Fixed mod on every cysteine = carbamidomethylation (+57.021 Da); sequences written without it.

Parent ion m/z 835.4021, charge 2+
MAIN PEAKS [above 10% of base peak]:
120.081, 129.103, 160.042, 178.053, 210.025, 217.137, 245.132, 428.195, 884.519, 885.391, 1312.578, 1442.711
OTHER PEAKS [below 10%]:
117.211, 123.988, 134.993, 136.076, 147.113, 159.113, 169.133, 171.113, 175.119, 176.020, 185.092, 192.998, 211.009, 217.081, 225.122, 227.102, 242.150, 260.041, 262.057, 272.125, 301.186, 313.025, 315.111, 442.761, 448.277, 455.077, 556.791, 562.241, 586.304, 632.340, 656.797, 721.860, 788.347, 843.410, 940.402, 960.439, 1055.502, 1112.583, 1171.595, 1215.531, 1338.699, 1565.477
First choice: MLLPCGLPPEREEE
Estimated confidence: near certain
Calculated monoisotopic mass: 1668.7851 Da; Precursor error: +2.7 ppm; Intensity explained: 19%; Bond coverage: 7 of 13; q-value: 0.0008; Protein match: Uncharacterized protein At4g14342 (At4g14342, P58728); Protein positions: 74-87; Organism: Arabidopsis thaliana
Matched peaks: 217.137 is a2; 245.132 is b2; 562.241 is y4; 656.797 is y11(2+); 788.347 is y6; 885.391 is y7; 1055.502 is y9; 1215.531 is y10; 1312.578 is y11

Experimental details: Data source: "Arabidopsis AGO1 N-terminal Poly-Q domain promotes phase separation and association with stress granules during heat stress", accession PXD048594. The sample under study is from Arabidopsis thaliana. The sample: material: seedlings, GFP immunoprecipitate. Proteins were proteolysed with trypsin. Measurements were performed with Q Exactive Plus as the instrument.